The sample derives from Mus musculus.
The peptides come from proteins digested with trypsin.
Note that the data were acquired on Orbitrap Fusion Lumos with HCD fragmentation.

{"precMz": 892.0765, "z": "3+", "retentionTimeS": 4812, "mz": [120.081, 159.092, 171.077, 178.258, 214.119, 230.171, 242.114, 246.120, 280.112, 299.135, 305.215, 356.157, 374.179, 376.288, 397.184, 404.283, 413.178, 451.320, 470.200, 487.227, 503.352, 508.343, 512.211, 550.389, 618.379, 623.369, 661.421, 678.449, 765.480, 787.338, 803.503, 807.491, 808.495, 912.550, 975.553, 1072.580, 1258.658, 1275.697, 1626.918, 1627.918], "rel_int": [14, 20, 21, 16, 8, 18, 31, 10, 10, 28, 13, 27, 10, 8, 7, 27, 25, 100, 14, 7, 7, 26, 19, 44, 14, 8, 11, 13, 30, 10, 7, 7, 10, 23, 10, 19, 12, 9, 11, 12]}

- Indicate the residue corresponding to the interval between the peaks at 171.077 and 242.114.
  The two peaks differ by 71.037; this matches alanine (A), residue mass 71.037.

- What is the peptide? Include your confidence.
  [Acetyl]-AGAGGGGC[Carbamidomethyl]PAGGNDFQWC[Carbamidomethyl]FSQVK[TMTpro] (very high, 99%)

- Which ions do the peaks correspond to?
  y1	451.32
y2	550.39
b3	242.11
y4	765.48
b4	299.14
b5	356.16
b6	413.18
y5	912.55
b2	171.08
imm. W	159.09
y6	1072.58
int PAGGND	512.21
imm. F	120.08
b7	470.20
y3	678.45
tag ion	305.22
y7	1258.66
y3-NH3	661.42
a3	214.12
int PAGGN	397.18